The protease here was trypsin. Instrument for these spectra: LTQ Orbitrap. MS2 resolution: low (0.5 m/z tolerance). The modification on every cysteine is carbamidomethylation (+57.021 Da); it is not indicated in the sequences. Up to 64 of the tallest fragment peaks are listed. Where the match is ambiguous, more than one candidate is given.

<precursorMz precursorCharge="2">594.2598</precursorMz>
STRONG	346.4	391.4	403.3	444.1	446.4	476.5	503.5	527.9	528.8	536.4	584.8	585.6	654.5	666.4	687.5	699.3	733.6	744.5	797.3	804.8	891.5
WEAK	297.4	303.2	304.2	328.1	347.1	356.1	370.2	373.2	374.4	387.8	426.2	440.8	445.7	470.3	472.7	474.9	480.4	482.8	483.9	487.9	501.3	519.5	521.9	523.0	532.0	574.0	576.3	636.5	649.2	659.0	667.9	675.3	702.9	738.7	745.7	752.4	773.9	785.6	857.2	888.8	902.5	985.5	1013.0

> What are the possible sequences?
1. S(+79.97)EFGPAQPFK (confidence 98%)

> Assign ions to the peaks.
391.4: y3+; 519.5: y4+; 687.5: y6+; 744.5: y7+; 891.5: y8+; 446.4: y8++; 444.1: b3+; 501.3: b4+; 797.3: b7+; 346.4: b3-H3PO4+; 426.2: b3-H2O+; 403.3: b4-H3PO4+; 699.3: b7-H3PO4+; 584.8: parent-H2O++; 745.7: y7+ M+1

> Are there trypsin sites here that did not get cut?
Missed cleavages: none.